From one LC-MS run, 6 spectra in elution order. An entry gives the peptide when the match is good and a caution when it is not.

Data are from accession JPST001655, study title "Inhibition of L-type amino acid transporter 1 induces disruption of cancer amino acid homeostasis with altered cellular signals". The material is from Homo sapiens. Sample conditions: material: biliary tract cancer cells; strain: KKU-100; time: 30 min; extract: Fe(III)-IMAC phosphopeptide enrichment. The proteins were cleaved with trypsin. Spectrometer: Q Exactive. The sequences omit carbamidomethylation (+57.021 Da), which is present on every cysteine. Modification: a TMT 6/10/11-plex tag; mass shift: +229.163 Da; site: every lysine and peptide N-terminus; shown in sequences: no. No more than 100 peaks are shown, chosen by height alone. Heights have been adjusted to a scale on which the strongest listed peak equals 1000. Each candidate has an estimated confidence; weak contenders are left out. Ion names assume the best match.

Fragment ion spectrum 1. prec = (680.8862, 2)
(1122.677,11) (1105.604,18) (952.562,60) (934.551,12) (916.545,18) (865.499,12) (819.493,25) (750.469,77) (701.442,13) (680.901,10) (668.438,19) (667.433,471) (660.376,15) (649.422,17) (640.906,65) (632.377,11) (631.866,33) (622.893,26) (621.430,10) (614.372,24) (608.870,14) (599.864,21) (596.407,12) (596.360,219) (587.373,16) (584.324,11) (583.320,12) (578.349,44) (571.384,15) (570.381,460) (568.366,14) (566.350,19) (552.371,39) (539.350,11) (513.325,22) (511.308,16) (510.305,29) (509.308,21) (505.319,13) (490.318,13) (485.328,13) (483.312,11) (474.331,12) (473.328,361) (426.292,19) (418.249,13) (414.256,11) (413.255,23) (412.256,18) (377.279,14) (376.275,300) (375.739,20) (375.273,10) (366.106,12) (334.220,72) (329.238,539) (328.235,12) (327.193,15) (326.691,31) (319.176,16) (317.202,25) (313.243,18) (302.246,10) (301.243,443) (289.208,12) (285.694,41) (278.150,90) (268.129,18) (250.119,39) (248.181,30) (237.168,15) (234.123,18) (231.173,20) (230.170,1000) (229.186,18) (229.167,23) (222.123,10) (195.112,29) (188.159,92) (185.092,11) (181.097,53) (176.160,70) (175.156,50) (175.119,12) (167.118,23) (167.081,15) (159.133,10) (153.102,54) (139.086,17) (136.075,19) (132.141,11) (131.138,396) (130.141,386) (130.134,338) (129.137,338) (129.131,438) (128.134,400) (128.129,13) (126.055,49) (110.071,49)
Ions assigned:
y1 376.28
y2 473.33
y3 570.38
y4 667.43
y4^2+ 334.22
b1 329.24
b2 426.29
b3 513.33
y3-H2O 552.37
y4-H2O 649.42
y5-H3PO4 750.47
y5-H3PO4^2+ 375.74
y7-H3PO4 934.55
b4-H3PO4 596.36
a1 301.24
a3 485.33
internal PS-H2O 167.08
internal PP-CO 167.12
internal PS 185.09
internal PP 195.11
internal PST(+79.97) 366.11
cleaved tag 230.17
reporter ion 128.13
reporter ion 128.13
reporter ion 129.13
reporter ion 129.14
reporter ion 130.13
reporter ion 130.14
reporter ion 131.14
reporter ion isotope 132.14
cleaved tag isotope 231.17
a1 isotope 302.25
y1 isotope 377.28
y2 isotope 474.33
y3 isotope 571.38
y4 isotope 668.44
Best hit: VPST(+79.97)PPPK - 99%

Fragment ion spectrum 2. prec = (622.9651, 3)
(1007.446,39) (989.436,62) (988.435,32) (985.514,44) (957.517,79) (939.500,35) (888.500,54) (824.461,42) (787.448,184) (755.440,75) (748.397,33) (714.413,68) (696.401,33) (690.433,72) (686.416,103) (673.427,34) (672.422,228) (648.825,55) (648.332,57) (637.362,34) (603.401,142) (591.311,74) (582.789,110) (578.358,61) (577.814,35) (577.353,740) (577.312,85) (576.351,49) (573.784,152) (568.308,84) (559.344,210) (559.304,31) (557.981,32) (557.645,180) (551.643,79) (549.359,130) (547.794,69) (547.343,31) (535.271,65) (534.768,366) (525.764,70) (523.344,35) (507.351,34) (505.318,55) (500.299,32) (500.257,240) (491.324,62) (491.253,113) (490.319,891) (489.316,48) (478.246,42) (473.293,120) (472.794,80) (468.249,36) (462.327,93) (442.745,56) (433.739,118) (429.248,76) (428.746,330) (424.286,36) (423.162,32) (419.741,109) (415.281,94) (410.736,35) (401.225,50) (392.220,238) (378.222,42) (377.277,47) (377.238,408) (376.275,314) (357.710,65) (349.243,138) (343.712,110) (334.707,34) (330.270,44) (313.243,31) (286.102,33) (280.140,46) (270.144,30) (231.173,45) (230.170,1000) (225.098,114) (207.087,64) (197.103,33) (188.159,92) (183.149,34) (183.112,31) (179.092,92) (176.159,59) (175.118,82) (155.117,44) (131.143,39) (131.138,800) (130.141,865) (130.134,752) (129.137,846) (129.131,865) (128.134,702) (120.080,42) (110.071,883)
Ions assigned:
y1 376.28
y3 603.40
b1 377.24
b2 490.32
b3 577.35
b4 714.41
b4^2+ 357.71
y2-NH3 473.29
y4-H3PO4 672.42
y5-H3PO4 787.45
y6-H3PO4 888.50
b3-H2O 559.34
b4-H2O 696.40
b5-H3PO4^2+ 392.22
b6-H3PO4^2+ 442.75
b7-H3PO4^2+ 500.26
a1 349.24
a2 462.33
a3 549.36
a4 686.42
internal SH-CO 197.10
internal SH-H2O 207.09
internal SH 225.10
immonium H 110.07
immonium F 120.08
cleaved tag 230.17
reporter ion 128.13
reporter ion 129.13
reporter ion 129.14
reporter ion 130.13
reporter ion 130.14
reporter ion 131.14
reporter ion 131.14
cleaved tag isotope 231.17
y1 isotope 377.28
b2 isotope 491.32
b3 isotope 578.36
y4-H3PO4 isotope 673.43
Best hit: FLSHS(+79.97)TDS(+79.97)LNK - 95%

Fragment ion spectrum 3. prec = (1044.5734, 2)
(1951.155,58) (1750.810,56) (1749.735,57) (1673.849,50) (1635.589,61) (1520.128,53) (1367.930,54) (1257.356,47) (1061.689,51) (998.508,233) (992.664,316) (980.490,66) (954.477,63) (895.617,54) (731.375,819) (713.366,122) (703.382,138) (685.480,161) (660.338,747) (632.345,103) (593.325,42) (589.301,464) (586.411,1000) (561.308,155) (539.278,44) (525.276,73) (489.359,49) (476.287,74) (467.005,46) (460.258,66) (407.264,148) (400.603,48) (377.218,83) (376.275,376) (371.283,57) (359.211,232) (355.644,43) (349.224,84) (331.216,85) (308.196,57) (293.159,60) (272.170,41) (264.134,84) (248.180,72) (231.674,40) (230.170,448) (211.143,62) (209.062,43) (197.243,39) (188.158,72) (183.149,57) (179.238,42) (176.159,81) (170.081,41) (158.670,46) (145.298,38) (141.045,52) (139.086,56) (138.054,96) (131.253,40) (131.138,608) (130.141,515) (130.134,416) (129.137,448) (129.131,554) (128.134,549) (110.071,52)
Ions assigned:
y1 376.28
y2 489.36
y3 586.41
y4 685.48
y6 895.62
y7 992.66
b1 359.21
b2 460.26
b3 589.30
b4 660.34
b5 731.38
y8-H3PO4 1061.69
b5-H2O 713.37
a1 331.22
a3 561.31
a4 632.35
a5 703.38
internal PI-CO 183.15
internal PI 211.14
internal PPI 308.20
internal PPIV 407.26
cleaved tag 230.17
reporter ion 128.13
reporter ion 129.13
reporter ion 129.14
reporter ion 130.13
reporter ion 130.14
reporter ion 131.14
Best hit: ETEAAPTS(+79.97)PPIVPLK - 90%; ETEAAPT(+79.97)SPPIVPLK - 10%

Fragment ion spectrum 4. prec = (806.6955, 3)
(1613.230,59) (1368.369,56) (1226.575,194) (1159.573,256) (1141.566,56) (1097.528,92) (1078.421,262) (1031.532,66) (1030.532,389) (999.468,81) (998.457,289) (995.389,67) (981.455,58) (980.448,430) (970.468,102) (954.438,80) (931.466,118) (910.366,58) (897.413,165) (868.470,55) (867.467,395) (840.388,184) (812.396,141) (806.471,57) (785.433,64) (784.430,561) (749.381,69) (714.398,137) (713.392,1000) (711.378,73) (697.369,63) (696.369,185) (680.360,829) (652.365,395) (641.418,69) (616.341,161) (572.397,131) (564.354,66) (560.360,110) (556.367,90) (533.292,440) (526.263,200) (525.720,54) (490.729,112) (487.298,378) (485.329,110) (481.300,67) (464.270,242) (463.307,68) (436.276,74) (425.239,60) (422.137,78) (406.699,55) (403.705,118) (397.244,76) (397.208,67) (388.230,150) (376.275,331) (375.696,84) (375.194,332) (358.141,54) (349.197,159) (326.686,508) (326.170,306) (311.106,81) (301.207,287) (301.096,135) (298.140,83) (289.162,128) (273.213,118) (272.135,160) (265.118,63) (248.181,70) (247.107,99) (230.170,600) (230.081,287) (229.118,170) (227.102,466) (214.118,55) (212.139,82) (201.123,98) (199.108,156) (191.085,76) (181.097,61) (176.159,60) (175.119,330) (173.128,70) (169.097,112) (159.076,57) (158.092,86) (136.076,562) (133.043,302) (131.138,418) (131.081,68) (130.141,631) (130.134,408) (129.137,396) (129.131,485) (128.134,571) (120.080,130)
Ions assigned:
y1 175.12
y2 289.16
y3 388.23
y4 487.30
y5 616.34
y6 713.39
y7 784.43
y8 931.47
b1 301.21
b2 464.27
b6 995.39
y1-NH3 158.09
y2-NH3 272.14
y6-NH3 696.37
y8-CH4SO 867.47
y9-CH4SO 1030.53
y10-CH4SO 1159.57
b3-H3PO4 533.29
b4-H3PO4 680.36
b5-H3PO4 840.39
b6-H3PO4 897.41
b7-H3PO4 998.46
b7-H2O 1078.42
b8-H3PO4 1097.53
b9-H3PO4 1226.58
a1 273.21
a2 436.28
internal GT-CO 131.08
internal GT 159.08
internal AP 169.10
internal TV-CO 173.13
internal PE-CO 199.11
internal TV 201.12
internal VN 214.12
internal PE 227.10
internal VE 229.12
internal APE 298.14
internal YM(+15.99) 311.11
internal PEV 326.17
internal APEV 397.21
internal PEVV 425.24
immonium F 120.08
immonium C(cam) 133.04
immonium Y 136.08
cleaved tag 230.17
reporter ion 128.13
reporter ion 129.13
reporter ion 129.14
reporter ion 130.13
reporter ion 130.14
reporter ion 131.14
y6-NH3 isotope 697.37
y6 isotope 714.40
y7 isotope 785.43
y8-CH4SO isotope 868.47
b7-H3PO4 isotope 999.47
y9-CH4SO isotope 1031.53
Best hit: AYS(+79.97)FCGTVEYM(+15.99)APEVVNR - 99%

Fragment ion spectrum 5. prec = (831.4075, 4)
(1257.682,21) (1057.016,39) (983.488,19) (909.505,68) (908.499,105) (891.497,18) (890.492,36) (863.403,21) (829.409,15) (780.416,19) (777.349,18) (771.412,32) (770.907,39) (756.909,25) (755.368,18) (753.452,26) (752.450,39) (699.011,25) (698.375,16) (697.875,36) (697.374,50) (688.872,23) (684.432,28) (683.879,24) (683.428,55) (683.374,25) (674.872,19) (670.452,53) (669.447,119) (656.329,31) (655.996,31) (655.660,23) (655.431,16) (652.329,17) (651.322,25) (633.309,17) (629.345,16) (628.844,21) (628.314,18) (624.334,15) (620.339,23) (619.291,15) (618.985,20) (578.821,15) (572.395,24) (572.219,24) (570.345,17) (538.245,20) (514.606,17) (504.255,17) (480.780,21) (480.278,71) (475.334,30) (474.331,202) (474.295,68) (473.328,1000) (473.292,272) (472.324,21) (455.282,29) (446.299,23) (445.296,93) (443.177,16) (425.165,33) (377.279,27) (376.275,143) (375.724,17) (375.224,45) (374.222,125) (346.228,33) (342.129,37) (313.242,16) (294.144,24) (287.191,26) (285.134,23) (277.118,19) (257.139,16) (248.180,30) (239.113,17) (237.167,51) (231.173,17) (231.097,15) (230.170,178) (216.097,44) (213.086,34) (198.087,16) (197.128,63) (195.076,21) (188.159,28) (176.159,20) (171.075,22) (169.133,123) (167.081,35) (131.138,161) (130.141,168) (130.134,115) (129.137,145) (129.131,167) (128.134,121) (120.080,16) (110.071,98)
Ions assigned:
y1 376.28
y2 473.33
y2^2+ 237.17
y3 572.40
y4 669.45
b1 287.19
b2 374.22
b3 473.29
b4 570.35
b5 683.43
b3-H2O 455.28
b6-H3PO4 752.45
b13-H3PO4^2+ 755.37
a2 346.23
a3 445.30
a5 655.43
internal VP-CO 169.13
internal VP 197.13
internal TN-H2O 198.09
internal PD 213.09
internal TN 216.10
internal ET 231.10
internal TH 239.11
internal HF-CO 257.14
internal HF 285.13
internal PDE 342.13
internal PDET 443.18
internal PPATH 504.26
internal PDETE 572.22
internal PPATHF 651.32
immonium H 110.07
immonium F 120.08
cleaved tag 230.17
reporter ion 128.13
reporter ion 129.13
reporter ion 129.14
reporter ion 130.13
reporter ion 130.14
reporter ion 131.14
cleaved tag isotope 231.17
b2 isotope 375.22
y1 isotope 377.28
a3 isotope 446.30
b3 isotope 474.30
y2 isotope 474.33
y2 2nd isotope 475.33
internal PPATHF isotope 652.33
y4 isotope 670.45
b5 isotope 684.43
b6-H3PO4 isotope 753.45
Best hit: GSVPLS(+79.97)SS(+79.97)PPATHFPDETEITNPVPK - 35%; GSVPLSS(+79.97)S(+79.97)PPATHFPDETEITNPVPK - 25%; GSVPLSSS(+79.97)PPAT(+79.97)HFPDETEITNPVPK - 10%; GSVPLS(+79.97)SSPPAT(+79.97)HFPDETEITNPVPK - 5%

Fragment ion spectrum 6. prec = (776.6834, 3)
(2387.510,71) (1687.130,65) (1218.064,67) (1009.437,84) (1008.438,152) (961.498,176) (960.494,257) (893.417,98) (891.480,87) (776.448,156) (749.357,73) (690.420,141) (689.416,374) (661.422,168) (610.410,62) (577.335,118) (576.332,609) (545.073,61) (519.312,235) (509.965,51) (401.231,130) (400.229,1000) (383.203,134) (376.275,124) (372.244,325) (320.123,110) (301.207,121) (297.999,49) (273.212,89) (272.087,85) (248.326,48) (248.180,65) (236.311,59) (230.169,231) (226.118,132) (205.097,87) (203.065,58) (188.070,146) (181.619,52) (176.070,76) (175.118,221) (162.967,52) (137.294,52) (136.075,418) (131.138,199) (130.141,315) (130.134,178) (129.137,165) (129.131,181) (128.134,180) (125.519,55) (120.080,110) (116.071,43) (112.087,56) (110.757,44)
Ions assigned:
y1 175.12
y3 400.23
y6 749.36
y8 893.42
y9 1008.44
b1 301.21
b2 372.24
b3 519.31
b4 576.33
b5 689.42
b7 891.48
y3-NH3 383.20
b8-H3PO4 960.49
a1 273.21
a5 661.42
internal SD 203.07
internal FG 205.10
internal PQ 226.12
immonium R-NH3 112.09
immonium F 120.08
immonium Y 136.08
cleaved tag 230.17
reporter ion 128.13
reporter ion 129.13
reporter ion 129.14
reporter ion 130.13
reporter ion 130.14
reporter ion 131.14
y3 isotope 401.23
b4 isotope 577.34
b5 isotope 690.42
b8-H3PO4 isotope 961.50
y9 isotope 1009.44
Best hit: AAFGISDS(+79.97)YVDGSSFDPQR - 75%; AAFGISDSY(+79.97)VDGSSFDPQR - 20%